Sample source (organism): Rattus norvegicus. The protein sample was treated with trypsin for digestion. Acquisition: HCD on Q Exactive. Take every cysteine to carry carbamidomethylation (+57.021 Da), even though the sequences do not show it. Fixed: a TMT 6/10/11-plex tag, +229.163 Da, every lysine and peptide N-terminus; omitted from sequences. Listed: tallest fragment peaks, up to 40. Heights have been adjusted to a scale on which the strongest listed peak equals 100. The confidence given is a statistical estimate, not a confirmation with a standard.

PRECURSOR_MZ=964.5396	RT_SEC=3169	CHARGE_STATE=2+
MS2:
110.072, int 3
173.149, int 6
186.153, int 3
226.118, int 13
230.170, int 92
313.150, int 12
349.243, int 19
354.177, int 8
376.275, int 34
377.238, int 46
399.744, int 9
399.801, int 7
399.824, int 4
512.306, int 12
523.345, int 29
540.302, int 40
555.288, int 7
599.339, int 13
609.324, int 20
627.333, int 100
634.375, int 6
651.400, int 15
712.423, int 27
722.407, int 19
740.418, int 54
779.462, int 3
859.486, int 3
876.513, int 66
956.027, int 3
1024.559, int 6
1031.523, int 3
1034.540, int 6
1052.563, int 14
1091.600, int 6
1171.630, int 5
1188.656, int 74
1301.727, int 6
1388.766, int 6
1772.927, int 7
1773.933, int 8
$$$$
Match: FYSLPQSPQQFK (confidence 0.99)
Molecular formula: C86[13C]8H140N18[15N]2O23
Monoisotopic mass: 1927.0609 Da
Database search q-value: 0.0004
Protein: Aspartate--tRNA ligase, mitochondrial (Dars2, Q3KRD0)
Observed mass: 1927.065 Da
Order not fixed by the main ion series: Q6-S7
Peak annotations:
226.118	internal-PQ
230.170	whole tag
313.150	internal-PQS
349.243	a1
354.177	internal-PQQ
376.275	y1
377.238	b1
512.306	a2
523.345	y2
540.302	b2
599.339	a3
609.324	b3-H2O
627.333	b3
634.375	y3-NH3
651.400	y3
712.423	a4
722.407	b4-H2O
740.418	b4
779.462	y4
859.486	y5-NH3
876.513	y5
956.027	parent-NH3 2+
1024.559	a7
1034.540	b7-H2O
1052.563	b7
1091.600	y7
1171.630	y8-NH3
1188.656	y8
1301.727	y9
1388.766	y10